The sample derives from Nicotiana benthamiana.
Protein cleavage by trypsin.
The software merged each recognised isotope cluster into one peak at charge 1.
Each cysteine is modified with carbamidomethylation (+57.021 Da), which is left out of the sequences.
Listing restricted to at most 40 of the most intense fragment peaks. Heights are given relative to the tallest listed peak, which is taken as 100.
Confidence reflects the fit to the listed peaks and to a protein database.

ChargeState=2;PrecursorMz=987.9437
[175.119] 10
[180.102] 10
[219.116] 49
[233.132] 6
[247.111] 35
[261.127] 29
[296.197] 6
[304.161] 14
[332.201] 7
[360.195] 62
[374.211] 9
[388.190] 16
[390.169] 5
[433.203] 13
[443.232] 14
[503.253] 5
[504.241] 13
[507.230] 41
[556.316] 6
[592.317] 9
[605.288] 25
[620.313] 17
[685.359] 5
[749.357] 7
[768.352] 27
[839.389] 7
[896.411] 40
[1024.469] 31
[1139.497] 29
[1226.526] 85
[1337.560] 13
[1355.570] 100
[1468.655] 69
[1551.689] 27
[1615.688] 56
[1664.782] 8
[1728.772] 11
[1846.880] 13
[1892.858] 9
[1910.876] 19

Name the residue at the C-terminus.
Arginine, i.e. R.

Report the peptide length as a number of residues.
Residue count: 17.

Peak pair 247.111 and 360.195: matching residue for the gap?
The observed gap, 113.084, agrees with the residue mass of leucine or isoleucine (L/I), 113.084.

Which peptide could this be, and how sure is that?
M[+15.9949]VIM[+15.9949]IESDQGAYTAEER, 99%

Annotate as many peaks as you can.
y12 = 1355.570; y11 = 1226.526; y13 = 1468.655; b3 = 360.195; y14 = 1615.688; a2 = 219.116; b4 = 507.230; y8 = 896.411; b2 = 247.111; y9 = 1024.469; y10 = 1139.497; IM[+15.9949] internal = 261.127; y6 = 768.352; y14-CH4SO = 1551.689; y5 = 605.288; b5 = 620.313; b4-CH4SO = 443.232; y2 = 304.161; y12-H2O = 1337.560; y4 = 504.241; y3 = 433.203; y15 = 1728.772; y1 = 175.119; IM[+15.9949]I internal = 374.211; a5 = 592.317; y15-CH4SO = 1664.782; b6 = 749.357; y7 = 839.389; a3 = 332.201; b3-CH4SO = 296.197; b5-CH4SO = 556.316; IM[+15.9949]-CO internal = 233.132; b6-CH4SO = 685.359; M[+15.9949]IE internal = 390.169; IM[+15.9949]IE internal = 503.253